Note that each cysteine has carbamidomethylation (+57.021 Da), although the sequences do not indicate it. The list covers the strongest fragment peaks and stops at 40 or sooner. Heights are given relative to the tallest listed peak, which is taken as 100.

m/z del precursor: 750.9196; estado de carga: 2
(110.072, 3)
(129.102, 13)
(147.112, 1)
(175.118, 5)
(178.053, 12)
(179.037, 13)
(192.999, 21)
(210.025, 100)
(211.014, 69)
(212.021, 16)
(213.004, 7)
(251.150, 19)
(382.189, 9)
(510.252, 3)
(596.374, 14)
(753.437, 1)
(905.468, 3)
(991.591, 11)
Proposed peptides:
1) LHMQPQGLPPALAK 0.90
Mods: none | Calculated monoisotopic mass: 1499.8283 Da | Error: -2.4 ppm | Intensity explained: 23% | Bond coverage: 5 of 13 | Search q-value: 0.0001 | From protein: Beta-lactamase (ampC, Q88IX3) | Organism: Pseudomonas putida
Ions assigned:
  147.112 y1
  596.374 y6
  991.591 y10
  251.150 b2
  382.189 b3
  510.252 b4
  905.468 b8
  129.102 y1-H2O
  110.072 imm H

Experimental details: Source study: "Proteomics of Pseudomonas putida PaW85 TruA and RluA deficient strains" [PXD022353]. The sample is from Pseudomonas putida KT2440. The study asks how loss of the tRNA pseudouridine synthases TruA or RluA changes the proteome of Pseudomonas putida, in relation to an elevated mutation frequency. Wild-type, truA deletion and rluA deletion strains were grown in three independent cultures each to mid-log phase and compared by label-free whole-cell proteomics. Sample details: strain: PaW85 (KT2440 isogenic); material: whole cells; genotype: rluA deletion; medium: M9 glucose + casamino acids; time: mid-log phase. The peptides result from digestion with trypsin. The instrument in this experiment was LTQ Orbitrap XL.